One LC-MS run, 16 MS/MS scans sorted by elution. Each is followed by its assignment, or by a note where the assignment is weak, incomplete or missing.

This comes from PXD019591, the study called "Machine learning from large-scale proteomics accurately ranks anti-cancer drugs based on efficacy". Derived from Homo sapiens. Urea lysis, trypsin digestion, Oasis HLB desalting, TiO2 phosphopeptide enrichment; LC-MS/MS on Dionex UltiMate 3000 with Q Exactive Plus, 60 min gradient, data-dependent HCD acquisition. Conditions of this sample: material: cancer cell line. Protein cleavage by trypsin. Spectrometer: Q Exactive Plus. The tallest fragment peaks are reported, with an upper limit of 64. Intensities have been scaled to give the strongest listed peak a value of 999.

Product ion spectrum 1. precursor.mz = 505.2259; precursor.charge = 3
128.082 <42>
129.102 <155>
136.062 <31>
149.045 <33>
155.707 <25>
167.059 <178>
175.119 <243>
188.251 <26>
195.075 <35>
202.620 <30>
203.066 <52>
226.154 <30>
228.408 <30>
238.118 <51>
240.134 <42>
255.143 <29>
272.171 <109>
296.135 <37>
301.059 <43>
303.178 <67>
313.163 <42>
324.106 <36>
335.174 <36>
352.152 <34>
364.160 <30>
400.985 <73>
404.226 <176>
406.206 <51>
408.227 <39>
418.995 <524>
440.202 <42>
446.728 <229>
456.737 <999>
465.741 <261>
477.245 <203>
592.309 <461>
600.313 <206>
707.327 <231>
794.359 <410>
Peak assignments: y1 +R 175.119, y2 +Q 303.178, y3 +T 404.226, y3^2 202.620, y5 +ST 592.309, y6 +D 707.327, y7 +S 794.359, b2-NH3 240.134
Peptide call: QKS(+79.97)PAQSDSTTQR
Conf.: secure, 98%
Precursor mass error: -0.7 ppm
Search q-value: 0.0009
Taxon: Homo sapiens
Stretches of unproven order: Q1-Q6, S9-T10

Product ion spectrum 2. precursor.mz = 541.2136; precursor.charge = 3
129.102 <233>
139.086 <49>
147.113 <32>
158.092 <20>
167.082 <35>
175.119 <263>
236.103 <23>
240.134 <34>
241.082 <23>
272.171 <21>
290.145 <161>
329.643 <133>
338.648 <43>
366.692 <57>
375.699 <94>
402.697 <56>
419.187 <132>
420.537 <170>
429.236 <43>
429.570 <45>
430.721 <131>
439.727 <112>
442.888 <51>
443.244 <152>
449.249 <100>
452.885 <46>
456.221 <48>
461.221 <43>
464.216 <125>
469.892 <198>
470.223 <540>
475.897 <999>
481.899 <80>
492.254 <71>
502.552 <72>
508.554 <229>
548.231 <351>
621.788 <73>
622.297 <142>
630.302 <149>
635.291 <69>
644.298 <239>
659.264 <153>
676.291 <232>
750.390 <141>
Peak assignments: y1 +R 175.119, y2 +D 290.145, y3 +E 419.187, y4 +E 548.231, y5 +Q 676.291, y5^2 338.648, y6^2 +K 402.697, y1-NH3 158.092, y5-NH3 659.264, y5-H2O^2 329.643, y10-H3PO4^2 630.302, b2-H3PO4 167.082, precursor-H3PO4^3 508.554
Peptide call: S(+79.97)PS(+79.97)RTEKQEEDR
Conf.: uncertain, 60%
Other candidates: S(+79.97)PSRT(+79.97)EKQEEDR (outside chance, 35%)
The doubt is over which residue is modified.
Taxon: Homo sapiens

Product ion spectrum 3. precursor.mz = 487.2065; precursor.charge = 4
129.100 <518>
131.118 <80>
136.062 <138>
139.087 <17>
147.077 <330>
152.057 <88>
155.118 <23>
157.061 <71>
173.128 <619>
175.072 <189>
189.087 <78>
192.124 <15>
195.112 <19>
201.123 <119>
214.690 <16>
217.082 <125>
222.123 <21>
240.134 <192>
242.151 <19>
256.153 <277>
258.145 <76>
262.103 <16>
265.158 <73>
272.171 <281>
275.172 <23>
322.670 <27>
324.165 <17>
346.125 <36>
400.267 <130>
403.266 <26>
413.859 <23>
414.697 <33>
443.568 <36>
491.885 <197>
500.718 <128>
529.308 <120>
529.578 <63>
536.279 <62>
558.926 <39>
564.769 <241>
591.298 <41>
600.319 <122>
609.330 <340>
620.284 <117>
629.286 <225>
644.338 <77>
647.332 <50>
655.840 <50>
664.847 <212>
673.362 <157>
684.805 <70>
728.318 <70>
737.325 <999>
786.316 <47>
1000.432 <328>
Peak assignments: y2 +PR 272.171, y3 +K 400.267, y4 +E 529.308, y4^2 265.158, y5 +D 644.338, y5^2 322.670, y13^2 786.316, b2 +SS 175.072, b3 +S 262.103, y3-NH3^2 192.124, y4-H2O^2 256.153, y7-H3PO4^2 414.697, y9-H3PO4 1000.432, y9-H3PO4^2 500.718, y10-H3PO4^2 564.769, y11-H3PO4^2 629.286, y13-H3PO4^2 737.325, b2-H2O 157.061, a2 147.077, SI-CO internal 173.128, SE-CO internal 189.087, SI internal 201.123, SE internal 217.082, EK-H2O internal 240.134, EK internal 258.145, SEE internal 346.125
Peptide call: SSSISEEKGDS(+79.97)DDEKPR
Conf.: secure, 99%
Precursor mass error: +1.0 ppm
Taxon: Homo sapiens
Stretches of unproven order: S5-D12, P16-R17

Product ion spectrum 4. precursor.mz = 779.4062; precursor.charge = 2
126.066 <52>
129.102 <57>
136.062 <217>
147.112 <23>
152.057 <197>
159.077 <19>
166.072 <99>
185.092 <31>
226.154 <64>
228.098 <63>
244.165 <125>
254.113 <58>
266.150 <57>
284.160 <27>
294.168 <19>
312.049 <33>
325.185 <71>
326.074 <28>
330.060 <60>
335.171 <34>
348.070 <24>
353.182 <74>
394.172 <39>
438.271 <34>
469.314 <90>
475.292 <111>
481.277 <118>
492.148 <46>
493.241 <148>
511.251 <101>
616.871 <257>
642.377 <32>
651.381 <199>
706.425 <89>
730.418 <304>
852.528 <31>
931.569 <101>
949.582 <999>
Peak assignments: y1 +K 147.112, y2 +P 244.165, y4 +PK 469.314, y8 852.528, y9 +P 949.582, y9^2 475.292, y12^2 +PSV 616.871, b2 +SA 159.077, b3 +S(+79.97) 326.074, y1-H2O 129.102, y2-H2O 226.154, y9-H2O 931.569, y13-H3PO4^2 651.381, b3-H3PO4 228.098, b5-H2O 492.148, b6-H3PO4 511.251, precursor-H3PO4^2 730.418, PS internal 185.092, PSV-H2O internal 266.150, PSV internal 284.160, PGPT internal 353.182, PGPTK internal 481.277
Peptide call: SAS(+79.97)PSVPGPTKPKPK
Conf.: secure, 99%
Precursor mass error: +1.0 ppm
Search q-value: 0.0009
Taxon: Homo sapiens
Stretches of unproven order: S1-A2, P4-V6, G8-K11, P12-K13

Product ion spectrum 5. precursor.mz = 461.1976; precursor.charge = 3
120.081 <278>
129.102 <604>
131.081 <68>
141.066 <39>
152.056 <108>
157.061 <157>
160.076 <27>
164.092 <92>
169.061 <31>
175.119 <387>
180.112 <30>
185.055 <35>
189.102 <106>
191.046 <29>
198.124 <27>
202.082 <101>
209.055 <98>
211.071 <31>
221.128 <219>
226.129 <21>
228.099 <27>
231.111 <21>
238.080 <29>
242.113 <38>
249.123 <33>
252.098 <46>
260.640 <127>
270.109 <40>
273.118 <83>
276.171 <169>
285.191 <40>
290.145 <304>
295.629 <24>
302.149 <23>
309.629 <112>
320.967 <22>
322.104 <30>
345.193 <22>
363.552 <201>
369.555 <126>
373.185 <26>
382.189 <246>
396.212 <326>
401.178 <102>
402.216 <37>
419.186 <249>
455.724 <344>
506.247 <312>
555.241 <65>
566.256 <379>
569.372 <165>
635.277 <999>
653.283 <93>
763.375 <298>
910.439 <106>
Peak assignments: y1 +R 175.119, y2 +D 290.145, y3 +E 419.186, y4 +F 566.256, y8^2 555.241, b2 +NS 202.082, b3 +A 273.118, y3-H2O 401.178, y5-H3PO4 635.277, y6-H3PO4 763.375, y6-H3PO4^2 382.189, y7-H3PO4 910.439, y7-H3PO4^2 455.724, y8-H3PO4^2 506.247, b2-NH3 185.055, TF-CO internal 221.128, TF-H2O internal 231.111, TF internal 249.123, FK internal 276.171, F immonium 120.081
Peptide call: NSATFKS(+79.97)FEDR
Conf.: secure, 99%
Precursor mass error: -0.1 ppm
Taxon: Homo sapiens
Stretches of unproven order: N1-S2, T4-S7

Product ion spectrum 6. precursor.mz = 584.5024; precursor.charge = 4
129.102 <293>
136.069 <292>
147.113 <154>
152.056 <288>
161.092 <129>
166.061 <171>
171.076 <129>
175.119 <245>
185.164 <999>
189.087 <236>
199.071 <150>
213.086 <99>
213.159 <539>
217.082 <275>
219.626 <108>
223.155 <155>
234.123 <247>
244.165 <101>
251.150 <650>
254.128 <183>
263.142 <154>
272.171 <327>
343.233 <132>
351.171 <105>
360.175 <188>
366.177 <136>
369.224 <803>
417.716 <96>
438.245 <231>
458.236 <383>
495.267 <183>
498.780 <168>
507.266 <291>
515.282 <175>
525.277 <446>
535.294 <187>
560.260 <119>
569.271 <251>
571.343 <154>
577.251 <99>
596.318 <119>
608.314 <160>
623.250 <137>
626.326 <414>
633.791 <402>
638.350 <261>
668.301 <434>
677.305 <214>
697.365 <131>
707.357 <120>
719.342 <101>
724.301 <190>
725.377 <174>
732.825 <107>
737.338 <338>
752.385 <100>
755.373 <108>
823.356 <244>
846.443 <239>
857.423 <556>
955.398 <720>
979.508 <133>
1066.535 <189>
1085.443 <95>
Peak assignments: y1 +R 175.119, y2 +P 272.171, y3 +P 369.224, y5 +SS(+79.97) 623.250, y6 +T 724.301, b2 +LH 251.150, b3 +D 366.177, b5 +FL 626.326, b6 +A 697.365, b7^2 +H 417.716, b10^2 +SSE 569.271, b11^2 +E 633.791, b12^2 +S 677.305, y4-H3PO4 438.245, y4-H3PO4^2 219.626, y5-H3PO4 525.277, y5-H3PO4^2 263.142, y7-H3PO4 755.373, b5-H2O 608.314, b10-H2O^2 560.260, b12-H2O^2 668.301, b13-H2O^2 732.825, a2 223.155
Peptide call: LHDFLAHSSEESEETSS(+79.97)PPR
Conf.: secure, 99%
Precursor mass error: +0.1 ppm
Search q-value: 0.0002
Taxon: Homo sapiens
Stretches of unproven order: L1-H2, F4-L5, S8-E10, S16-S17

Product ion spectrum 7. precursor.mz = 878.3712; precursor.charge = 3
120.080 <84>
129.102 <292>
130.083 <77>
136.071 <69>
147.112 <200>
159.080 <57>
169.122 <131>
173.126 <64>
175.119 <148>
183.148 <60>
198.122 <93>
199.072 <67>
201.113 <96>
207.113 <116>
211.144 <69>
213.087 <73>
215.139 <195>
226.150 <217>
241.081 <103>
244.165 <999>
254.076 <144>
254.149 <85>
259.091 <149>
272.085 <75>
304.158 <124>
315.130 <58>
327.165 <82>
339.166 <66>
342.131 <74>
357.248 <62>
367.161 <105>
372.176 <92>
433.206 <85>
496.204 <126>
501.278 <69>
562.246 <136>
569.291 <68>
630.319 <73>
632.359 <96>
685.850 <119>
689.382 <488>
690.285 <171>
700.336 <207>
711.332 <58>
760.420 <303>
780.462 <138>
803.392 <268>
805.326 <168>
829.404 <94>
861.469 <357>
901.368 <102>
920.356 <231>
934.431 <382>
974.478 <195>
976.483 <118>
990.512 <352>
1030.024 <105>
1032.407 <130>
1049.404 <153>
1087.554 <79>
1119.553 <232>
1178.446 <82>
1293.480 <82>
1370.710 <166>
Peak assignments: y1 +K 147.112, y2 +P 244.165, y3 +I 357.248, y6 +STS 632.359, y7 +G 689.382, y8 +A 760.420, y9 +T 861.469, y10 +E 990.512, y11 +E 1119.553, b7 901.368, b8 +M 1032.407, y1-H2O 129.102, b7-H3PO4 803.392, b8-H3PO4 934.431, IP-CO internal 183.148, IP internal 211.144, EE-H2O internal 241.081, EE internal 259.091, EEL internal 372.176, F immonium 120.080
Peptide call: S(+79.97)FSKEELMSS(+79.97)DLEETAGSTSIPK
Conf.: uncertain, 50%
Other candidates: S(+79.97)FSKEELMS(+79.97)SDLEETAGSTSIPK (outside chance, 25%); SFS(+79.97)KEELMSS(+79.97)DLEETAGSTSIPK (outside chance, 15%); SFS(+79.97)KEELMS(+79.97)SDLEETAGSTSIPK (outside chance, 5%)
The doubt is over which residue is modified.
Taxon: Homo sapiens

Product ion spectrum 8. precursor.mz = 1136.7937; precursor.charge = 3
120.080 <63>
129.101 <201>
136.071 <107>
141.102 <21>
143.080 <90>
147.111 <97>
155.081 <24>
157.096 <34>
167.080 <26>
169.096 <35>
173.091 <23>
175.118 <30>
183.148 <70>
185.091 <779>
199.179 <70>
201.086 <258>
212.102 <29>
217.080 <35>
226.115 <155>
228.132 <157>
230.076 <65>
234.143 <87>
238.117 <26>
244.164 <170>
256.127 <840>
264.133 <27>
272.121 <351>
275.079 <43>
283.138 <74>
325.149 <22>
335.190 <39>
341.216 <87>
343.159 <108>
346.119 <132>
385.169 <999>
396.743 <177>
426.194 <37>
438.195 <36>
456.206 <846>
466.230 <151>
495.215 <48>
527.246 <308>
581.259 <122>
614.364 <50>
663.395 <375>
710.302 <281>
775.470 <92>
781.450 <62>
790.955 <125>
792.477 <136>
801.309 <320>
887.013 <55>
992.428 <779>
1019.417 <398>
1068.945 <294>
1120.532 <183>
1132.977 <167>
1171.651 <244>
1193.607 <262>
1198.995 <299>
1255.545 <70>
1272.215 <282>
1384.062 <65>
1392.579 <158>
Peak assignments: y1 +K 147.111, y2 +S 234.143, y3 +T 335.190, y4 +M 466.230, y5 +D 581.259, y6 +E 710.302, y9 +PNA 992.428, y10 +K 1120.532, b2 +(+42.01)-AA 185.091, b3 +A 256.127, b4 +E 385.169, b5 +A 456.206, b6 +A 527.246, b8 +NC(+57.02) 801.309, y1-H2O 129.101, y19-H3PO4^2 1019.417, y20-H3PO4^2 1068.945, y22-H3PO4^2 1198.995, y25-H3PO4^2 1392.579, b2-H2O 167.080, b3-H2O 238.117, b5-H2O 438.195, b12-H2O 1255.545, a2 157.096, a3 228.132, AA internal 143.080, AE-CO internal 173.091, AE internal 201.086, PN internal 212.102, SE internal 217.080, AAE internal 272.121, NC(+57.02) internal 275.079, PNA internal 283.138, AAEA internal 343.159
Peptide call: (+42.01)-AAAEAANC(+57.02)IMEVSC(+57.02)GQAES(+79.97)SEKPNAEDMTSK
Conf.: uncertain, 50%
Other candidates: (+42.01)-AAAEAANC(+57.02)IMEVSC(+57.02)GQAESS(+79.97)EKPNAEDMTSK (outside chance, 30%); (+42.01)-AAAEAANC(+57.02)IMEVS(+79.97)C(+57.02)GQAESSEKPNAEDMTSK (outside chance, 15%)
The doubt is over which residue is modified.

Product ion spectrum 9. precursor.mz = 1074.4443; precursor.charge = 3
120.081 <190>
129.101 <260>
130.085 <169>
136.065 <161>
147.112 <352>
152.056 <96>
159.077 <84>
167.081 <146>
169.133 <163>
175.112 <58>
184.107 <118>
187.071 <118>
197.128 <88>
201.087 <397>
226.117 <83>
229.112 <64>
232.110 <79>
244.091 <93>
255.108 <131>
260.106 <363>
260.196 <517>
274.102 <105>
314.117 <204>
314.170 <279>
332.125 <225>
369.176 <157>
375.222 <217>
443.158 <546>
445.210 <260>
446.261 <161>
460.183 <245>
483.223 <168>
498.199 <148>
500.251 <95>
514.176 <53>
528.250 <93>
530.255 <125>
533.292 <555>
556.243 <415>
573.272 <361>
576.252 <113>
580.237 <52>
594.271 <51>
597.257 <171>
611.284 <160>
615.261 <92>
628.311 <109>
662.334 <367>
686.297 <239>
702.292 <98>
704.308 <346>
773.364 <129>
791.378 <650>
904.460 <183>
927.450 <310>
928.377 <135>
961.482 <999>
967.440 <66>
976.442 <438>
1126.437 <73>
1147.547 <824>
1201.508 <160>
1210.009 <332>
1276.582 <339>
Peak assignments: y1 +K 147.112, y2 +I 260.196, y3 +D 375.222, y4 +A 446.261, y5 +S 533.292, y6 +E 662.334, y7 +E 791.378, y8 +L 904.460, y9 +G 961.482, y11 +GE 1147.547, y12 +E 1276.582, b2 +QM 260.106, b4 +AE 460.183, b5 +L 573.272, b6 +M 704.308, y1-H2O 129.101, y1-NH3 130.085, y7-H2O 773.364, b3-NH3 314.117, b4-NH3 443.158, b5-NH3 556.243, b6-H2O 686.297, a2 232.110, SA internal 159.077, PV-CO internal 169.133, EG internal 187.071, PV internal 197.128, AE internal 201.087, GEG internal 244.091, SAD internal 274.102, AEL internal 314.170, MAE internal 332.125, PVGD internal 369.176, MAEL internal 445.210, PVGDN internal 483.223, F immonium 120.081
Peptide call: QMAELMPVGDNNFS(+79.97)DSEEGEGLEESADIK
Conf.: uncertain, 60%
Other candidates: QMAELMPVGDNNFSDS(+79.97)EEGEGLEESADIK (uncertain, 40%)
The doubt is over which residue is modified.
Taxon: Homo sapiens

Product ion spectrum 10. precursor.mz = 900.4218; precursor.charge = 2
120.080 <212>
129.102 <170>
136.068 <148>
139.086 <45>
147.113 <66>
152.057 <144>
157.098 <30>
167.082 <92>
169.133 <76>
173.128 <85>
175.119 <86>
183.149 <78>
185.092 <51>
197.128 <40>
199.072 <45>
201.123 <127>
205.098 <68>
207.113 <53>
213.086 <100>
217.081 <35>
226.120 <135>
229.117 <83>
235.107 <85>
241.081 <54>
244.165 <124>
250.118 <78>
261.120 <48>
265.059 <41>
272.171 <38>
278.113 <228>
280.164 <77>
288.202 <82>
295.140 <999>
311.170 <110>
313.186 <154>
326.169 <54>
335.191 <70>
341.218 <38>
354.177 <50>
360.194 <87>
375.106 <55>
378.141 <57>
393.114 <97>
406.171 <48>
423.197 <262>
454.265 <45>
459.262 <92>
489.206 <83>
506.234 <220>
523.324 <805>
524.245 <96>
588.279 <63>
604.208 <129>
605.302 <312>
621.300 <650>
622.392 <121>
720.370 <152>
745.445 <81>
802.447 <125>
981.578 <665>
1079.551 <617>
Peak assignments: y1 +K 147.113, y2 +P 244.165, y4 +LS(+79.97) 524.245, y5 +P 621.300, y6 +V 720.370, y9 +PYV 1079.551, b2 +S(+79.97)P 265.059, b3 +Q 393.114, y1-H2O 129.102, y3-H3PO4 313.186, y4-H2O 506.234, y5-H3PO4 523.324, y6-H3PO4 622.392, y9-H3PO4 981.578, b2-H3PO4 167.082, b3-H3PO4 295.140, b3-H2O 375.106, b4-H3PO4 423.197, b5-H2O 604.208, VP-CO internal 169.133, TV-CO internal 173.128, VP internal 197.128, TV internal 201.123, PQ internal 226.120, PQQ internal 354.177, VPY internal 360.194, PLS(+79.97) internal 378.141, VPYV internal 459.262
Peptide call: S(+79.97)PQQTVPYVVPLS(+79.97)PK
Conf.: secure, 99%
Precursor mass error: -1.0 ppm
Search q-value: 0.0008
Taxon: Homo sapiens
Stretches of unproven order: S1-P2, Q4-V6, P7-V9, L12-S13

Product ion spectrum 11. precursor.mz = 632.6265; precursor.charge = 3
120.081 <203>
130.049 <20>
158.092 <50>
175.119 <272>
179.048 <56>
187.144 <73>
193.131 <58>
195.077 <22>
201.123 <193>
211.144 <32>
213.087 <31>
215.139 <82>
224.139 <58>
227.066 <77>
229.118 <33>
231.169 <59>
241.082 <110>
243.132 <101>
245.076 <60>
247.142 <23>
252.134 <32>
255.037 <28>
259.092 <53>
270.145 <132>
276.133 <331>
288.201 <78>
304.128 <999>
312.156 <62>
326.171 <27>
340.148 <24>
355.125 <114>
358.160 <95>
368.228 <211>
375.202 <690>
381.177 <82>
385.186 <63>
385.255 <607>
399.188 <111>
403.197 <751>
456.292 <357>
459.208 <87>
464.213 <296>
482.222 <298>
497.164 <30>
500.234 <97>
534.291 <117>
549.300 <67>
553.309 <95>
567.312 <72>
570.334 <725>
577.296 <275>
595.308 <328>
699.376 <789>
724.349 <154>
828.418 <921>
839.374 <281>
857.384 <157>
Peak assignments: y1 +R 175.119, y2 +L 288.201, y3 +P 385.255, y3^2 193.131, y4 +A 456.292, y5 +N 570.334, y6 +E 699.376, y7 +E 828.418, b2 +S(+79.97)S 255.037, b4 +LE 497.164, y1-NH3 158.092, y3-NH3 368.228, y5-NH3 553.309, b3-H3PO4 270.145, b4-H3PO4 399.188, b5-H3PO4 500.234, b8-H3PO4 857.384, TL-CO internal 187.144, SL internal 201.123, PL internal 211.144, TL internal 215.139, ED-H2O internal 227.066, DI internal 229.118, EE-H2O internal 241.082, LE internal 243.132, ED internal 245.076, EE internal 259.092, LED-H2O internal 340.148, LED internal 358.160, TLED internal 459.208
Peptide call: S(+79.97)SLETLEDIEENAPLR
Conf.: uncertain, 60%
Other candidates: SS(+79.97)LETLEDIEENAPLR (outside chance, 35%)
The doubt is over which residue is modified.
Taxon: Homo sapiens

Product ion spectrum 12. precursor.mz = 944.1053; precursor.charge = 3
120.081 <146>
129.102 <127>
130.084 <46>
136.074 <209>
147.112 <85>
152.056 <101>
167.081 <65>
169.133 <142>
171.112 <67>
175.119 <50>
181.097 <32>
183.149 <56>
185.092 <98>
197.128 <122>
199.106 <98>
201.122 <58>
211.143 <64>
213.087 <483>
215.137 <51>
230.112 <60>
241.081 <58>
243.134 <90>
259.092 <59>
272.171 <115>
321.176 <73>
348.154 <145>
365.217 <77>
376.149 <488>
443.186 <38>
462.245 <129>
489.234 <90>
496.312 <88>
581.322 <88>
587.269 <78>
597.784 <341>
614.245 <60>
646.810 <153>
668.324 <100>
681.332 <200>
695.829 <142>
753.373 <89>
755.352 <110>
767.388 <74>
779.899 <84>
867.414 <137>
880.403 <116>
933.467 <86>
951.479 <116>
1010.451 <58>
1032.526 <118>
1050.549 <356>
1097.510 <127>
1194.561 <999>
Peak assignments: y1 +K 147.112, y3 +SS 321.176, y5 +FL 581.322, y7 +GD 753.373, y8 +N 867.414, y10 +TE 1097.510, y11 +P 1194.561, y11^2 597.784, b2 +SP 185.092, b6 587.269, y1-H2O 129.102, y1-NH3 130.084, b2-H2O 167.081, b7-H2O 668.324, b8-H3PO4 755.352, b10-H3PO4 951.479, b11-H3PO4 1050.549, PV-CO internal 169.133, PT-CO internal 171.112, PT-H2O internal 181.097, LP-CO internal 183.149, PV internal 197.128, PT internal 199.106, LS internal 201.122, LP internal 211.143, PD internal 213.087, PDY internal 376.149, PDYL internal 489.234, F immonium 120.081, Y immonium 136.074
Peptide call: SPVSESVS(+79.97)PVVPDYLPTENGDFLSSK
Conf.: uncertain, 50%
Other candidates: S(+79.97)PVSESVSPVVPDYLPTENGDFLSSK (outside chance, 30%)
The doubt is over which residue is modified.

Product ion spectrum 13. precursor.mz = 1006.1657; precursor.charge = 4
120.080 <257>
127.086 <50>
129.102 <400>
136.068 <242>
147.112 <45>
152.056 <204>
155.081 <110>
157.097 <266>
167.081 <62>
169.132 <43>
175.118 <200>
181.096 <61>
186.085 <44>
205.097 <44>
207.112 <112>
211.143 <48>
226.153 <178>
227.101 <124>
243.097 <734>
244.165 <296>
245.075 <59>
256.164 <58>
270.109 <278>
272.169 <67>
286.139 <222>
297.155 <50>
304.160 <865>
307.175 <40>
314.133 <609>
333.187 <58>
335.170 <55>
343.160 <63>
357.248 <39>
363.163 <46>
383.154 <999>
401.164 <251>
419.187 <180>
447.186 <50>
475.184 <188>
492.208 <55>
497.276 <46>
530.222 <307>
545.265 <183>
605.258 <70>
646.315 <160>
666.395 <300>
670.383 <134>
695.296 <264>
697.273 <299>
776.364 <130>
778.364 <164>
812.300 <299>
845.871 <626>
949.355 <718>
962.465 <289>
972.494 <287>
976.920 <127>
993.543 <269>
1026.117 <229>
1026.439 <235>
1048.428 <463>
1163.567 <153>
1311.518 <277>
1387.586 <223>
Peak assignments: y1 +R 175.118, y2 +E 304.160, y3 +D 419.187, y5 +YD 697.273, y6 +D 812.300, y7 +H 949.355, y7^2 475.184, y8 +V 1048.428, y14^2 845.871, y16^2 +FD 976.920, b2 +(+42.01)-AE 243.097, b3 +A 314.133, b4 +S 401.164, b6 +FG 605.258, b4-H2O 383.154, b5-H2O 530.222, a3 286.139, VG-CO internal 129.102, VG internal 157.097, FG internal 205.097, ED internal 245.075, ASFG internal 363.163, F immonium 120.080
Peptide call: (+42.01)-AEASFGSSS(+79.97)PVGSLSSEDHDFDPTAEMLVHDYDDER
Conf.: uncertain, 50%
Other candidates: (+42.01)-AEASFGSS(+79.97)SPVGSLSSEDHDFDPTAEMLVHDYDDER (outside chance, 10%); (+42.01)-AEASFGSSSPVGS(+79.97)LSSEDHDFDPTAEMLVHDYDDER (outside chance, 10%); (+42.01)-AEASFGSSSPVGSLS(+79.97)SEDHDFDPTAEMLVHDYDDER (outside chance, 5%)
The doubt is over which residue is modified.

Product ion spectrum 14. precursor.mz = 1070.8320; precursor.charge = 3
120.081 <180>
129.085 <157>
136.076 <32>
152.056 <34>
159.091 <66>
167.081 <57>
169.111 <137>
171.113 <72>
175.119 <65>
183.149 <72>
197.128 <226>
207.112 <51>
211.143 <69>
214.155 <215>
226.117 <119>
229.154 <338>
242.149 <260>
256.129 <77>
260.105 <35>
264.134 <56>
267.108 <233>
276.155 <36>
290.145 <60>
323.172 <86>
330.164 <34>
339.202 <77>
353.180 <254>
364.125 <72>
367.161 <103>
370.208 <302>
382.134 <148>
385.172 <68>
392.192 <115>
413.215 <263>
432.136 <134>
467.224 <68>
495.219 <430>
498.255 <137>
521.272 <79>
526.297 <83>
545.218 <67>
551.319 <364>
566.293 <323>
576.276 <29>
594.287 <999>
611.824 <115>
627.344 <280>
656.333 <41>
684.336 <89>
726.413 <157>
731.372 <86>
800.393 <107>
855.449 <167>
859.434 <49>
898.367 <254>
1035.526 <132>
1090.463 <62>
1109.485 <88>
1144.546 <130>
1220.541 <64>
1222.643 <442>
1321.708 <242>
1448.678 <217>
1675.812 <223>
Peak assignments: y2 +EK 276.155, y3 +H 413.215, y3^2 207.112, y4 +I 526.297, y5 +T 627.344, y6 +V 726.413, y7 +E 855.449, b2 +QL 242.149, b3 +Q 370.208, b10 1220.541, y11-H3PO4 1222.643, y11-H3PO4^2 611.824, y12-H3PO4 1321.708, b3-NH3 353.180, b5-NH3 521.272, b9-H3PO4 1035.526, a2 214.155, EVT internal 330.164, LQP internal 339.202, W immonium 159.091
Peptide call: QLQPAS(+79.97)ELWSSDGAAGLVGS(+79.97)LQEVTIHEK
Conf.: uncertain, 50%
Other candidates: QLQPASELWSS(+79.97)DGAAGLVGS(+79.97)LQEVTIHEK (outside chance, 25%); QLQPASELWS(+79.97)SDGAAGLVGS(+79.97)LQEVTIHEK (outside chance, 15%)
The doubt is over which residue is modified.
Taxon: Homo sapiens

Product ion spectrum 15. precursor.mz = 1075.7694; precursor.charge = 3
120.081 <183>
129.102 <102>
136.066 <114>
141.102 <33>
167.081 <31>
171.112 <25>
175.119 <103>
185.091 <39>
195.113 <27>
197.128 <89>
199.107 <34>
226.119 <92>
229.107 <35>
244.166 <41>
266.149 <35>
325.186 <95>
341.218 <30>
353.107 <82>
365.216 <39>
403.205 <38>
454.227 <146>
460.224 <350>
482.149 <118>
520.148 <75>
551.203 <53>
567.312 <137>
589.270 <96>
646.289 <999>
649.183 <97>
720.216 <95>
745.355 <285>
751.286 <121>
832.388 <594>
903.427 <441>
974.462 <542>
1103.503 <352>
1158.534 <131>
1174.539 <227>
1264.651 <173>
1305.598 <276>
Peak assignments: y1 +R 175.119, y5 403.205, y6 +G 460.224, y7 +E 589.270, y8 +G 646.289, y9 +V 745.355, y10 +S 832.388, y11 +A 903.427, y12 +A 974.462, y13 +E 1103.503, y14 +A 1174.539, b2 +VP 197.128, b10 1158.534, b11 +F 1305.598, PVQ internal 325.186, PVQE internal 454.227, PVQEI internal 567.312, F immonium 120.081
Peptide call: VPVQEIDDDFFPS(+79.97)S(+79.97)GEEAEAASVGEGGGGGR
Conf.: probable, 90%
Precursor mass error: +0.1 ppm
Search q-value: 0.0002
Taxon: Homo sapiens
Stretches of unproven order: V1-P2, V3-F10, P12-E17

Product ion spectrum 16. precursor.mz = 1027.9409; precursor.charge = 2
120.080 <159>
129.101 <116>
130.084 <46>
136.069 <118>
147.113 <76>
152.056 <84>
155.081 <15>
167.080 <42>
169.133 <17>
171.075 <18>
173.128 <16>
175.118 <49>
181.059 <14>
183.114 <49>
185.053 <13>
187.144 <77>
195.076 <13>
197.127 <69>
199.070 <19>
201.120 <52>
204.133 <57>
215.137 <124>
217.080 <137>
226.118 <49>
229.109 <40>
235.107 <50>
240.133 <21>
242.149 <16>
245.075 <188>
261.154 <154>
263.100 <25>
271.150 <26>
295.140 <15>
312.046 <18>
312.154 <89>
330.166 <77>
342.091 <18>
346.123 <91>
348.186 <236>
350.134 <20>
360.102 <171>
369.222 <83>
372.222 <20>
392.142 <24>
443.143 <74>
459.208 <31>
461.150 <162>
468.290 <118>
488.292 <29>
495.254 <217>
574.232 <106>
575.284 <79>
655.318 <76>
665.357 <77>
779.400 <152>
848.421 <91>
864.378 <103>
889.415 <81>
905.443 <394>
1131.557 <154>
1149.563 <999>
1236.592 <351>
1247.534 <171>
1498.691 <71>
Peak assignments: y1 +K 147.113, y2 +G 204.133, y3 +G 261.154, y4 +S 348.186, y5 +F 495.254, y7 +GL 665.357, y9 +GG 779.400, y13 1247.534, b2 +LT 215.137, b3 +D 330.166, b4 +E 459.208, b5 +D 574.232, y1-H2O 129.101, y1-NH3 130.084, y10-H3PO4 848.421, y11-H3PO4 905.443, y13-H3PO4 1149.563, y13-H3PO4^2 575.284, y14-H3PO4 1236.592, y16-H3PO4 1498.691, b2-H2O 197.127, b3-H2O 312.154, a2 187.144, TD-H2O internal 199.070, TD internal 217.080, FS internal 235.107, DE internal 245.075, DF internal 263.100, DED-H2O internal 342.091, TDE internal 346.123, DFS internal 350.134, DED internal 360.102, EDF internal 392.142, TDED internal 461.150, F immonium 120.080
Peptide call: LTDEDFSPFGS(+79.97)GGGLFSGGK
Conf.: secure, 99%
Precursor mass error: +0.1 ppm
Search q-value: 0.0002
Stretches of unproven order: L1-T2, F6-S7, P8-S11, G14-L15